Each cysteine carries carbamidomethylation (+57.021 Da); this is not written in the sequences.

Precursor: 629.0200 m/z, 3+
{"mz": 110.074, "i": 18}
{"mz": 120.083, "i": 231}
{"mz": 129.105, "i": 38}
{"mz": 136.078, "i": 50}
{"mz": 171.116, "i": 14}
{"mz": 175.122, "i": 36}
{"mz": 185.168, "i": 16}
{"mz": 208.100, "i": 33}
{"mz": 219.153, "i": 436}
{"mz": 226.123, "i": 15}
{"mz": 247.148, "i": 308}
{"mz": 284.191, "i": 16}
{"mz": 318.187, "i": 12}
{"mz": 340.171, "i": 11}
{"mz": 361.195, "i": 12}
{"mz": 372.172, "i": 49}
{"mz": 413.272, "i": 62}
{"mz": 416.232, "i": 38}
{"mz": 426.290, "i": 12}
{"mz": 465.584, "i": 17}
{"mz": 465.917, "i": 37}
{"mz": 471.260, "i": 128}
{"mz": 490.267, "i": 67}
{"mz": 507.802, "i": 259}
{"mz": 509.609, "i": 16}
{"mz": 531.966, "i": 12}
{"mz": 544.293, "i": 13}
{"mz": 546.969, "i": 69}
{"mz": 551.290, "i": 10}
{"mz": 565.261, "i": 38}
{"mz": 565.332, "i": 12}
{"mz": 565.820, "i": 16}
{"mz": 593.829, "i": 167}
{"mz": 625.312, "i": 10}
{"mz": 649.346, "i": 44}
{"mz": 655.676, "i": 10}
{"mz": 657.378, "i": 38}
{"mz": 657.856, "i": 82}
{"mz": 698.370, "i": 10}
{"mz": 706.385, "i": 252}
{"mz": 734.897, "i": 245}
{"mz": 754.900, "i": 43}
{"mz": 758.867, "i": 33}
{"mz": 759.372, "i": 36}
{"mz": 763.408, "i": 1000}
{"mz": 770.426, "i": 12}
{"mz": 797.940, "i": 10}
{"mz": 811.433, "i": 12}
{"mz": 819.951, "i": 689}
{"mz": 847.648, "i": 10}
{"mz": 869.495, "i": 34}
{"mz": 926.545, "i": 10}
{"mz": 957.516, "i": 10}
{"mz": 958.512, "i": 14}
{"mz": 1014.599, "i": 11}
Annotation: 657.856 (y13(2+)), 706.385 (y14(2+)), 734.897 (y15(2+)), 763.408 (y16(2+)), 819.951 (y17(2+)), 546.969 (y17(3+)), 869.495 (y18(2+)), 649.346 (y13-17(2+)), 754.900 (y16-17(2+)), 811.433 (y17-17(2+))
Possible peptides:
1. FVIGGPQ[+0.9840]GDAGVTGRKIIV, probability 90%
Molecular formula: C85H141N23O25
Monoisotopic mass: 1884.0469 Da
Intensity explained: 51%
Order not fixed by the main ion series: Q7-V19

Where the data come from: The sample was obtained from Homo sapiens. These are HCD spectra.